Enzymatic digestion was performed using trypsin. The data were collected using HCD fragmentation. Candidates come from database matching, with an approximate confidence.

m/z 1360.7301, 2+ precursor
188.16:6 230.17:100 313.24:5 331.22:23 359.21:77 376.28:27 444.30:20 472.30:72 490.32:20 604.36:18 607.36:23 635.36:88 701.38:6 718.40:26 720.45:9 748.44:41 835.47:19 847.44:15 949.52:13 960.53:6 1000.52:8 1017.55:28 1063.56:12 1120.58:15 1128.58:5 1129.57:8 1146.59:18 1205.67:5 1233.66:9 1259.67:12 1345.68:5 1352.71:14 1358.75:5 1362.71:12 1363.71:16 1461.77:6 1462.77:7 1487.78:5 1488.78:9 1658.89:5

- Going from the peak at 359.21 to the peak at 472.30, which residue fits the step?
  Observed difference: 113.09. Matching residue: leucine or isoleucine (L/I). Residue mass: 113.08.

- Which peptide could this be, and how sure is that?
  (+229.16)-ELYLSNNGIEVIEGLENNNK(+229.16)
Probability correct: 99%
Runners-up: none in contention

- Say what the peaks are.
  230.17 → whole tag
331.22 → a1
359.21 → b1
376.28 → y1
444.30 → a2
472.30 → b2
490.32 → y2
604.36 → y3
607.36 → a3
635.36 → b3
701.38 → y4-NH3
718.40 → y4
720.45 → a4
748.44 → b4
835.47 → b5
847.44 → y5
949.52 → b6
960.53 → y6
1000.52 → y7-NH3
1017.55 → y7
1063.56 → b7
1120.58 → b8
1128.58 → y8-H2O
1129.57 → y8-NH3
1146.59 → y8
1205.67 → a9
1233.66 → b9
1259.67 → y9
1345.68 → b10-NH3
1358.75 → y10
1362.71 → b10
1363.71 → b10 isotope
1461.77 → b11
1462.77 → b11 isotope
1487.78 → y11
1488.78 → y11 isotope

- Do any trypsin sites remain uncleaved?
  No.

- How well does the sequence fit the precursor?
  m/z (calc) = 1360.7290; error = +0.8 ppm.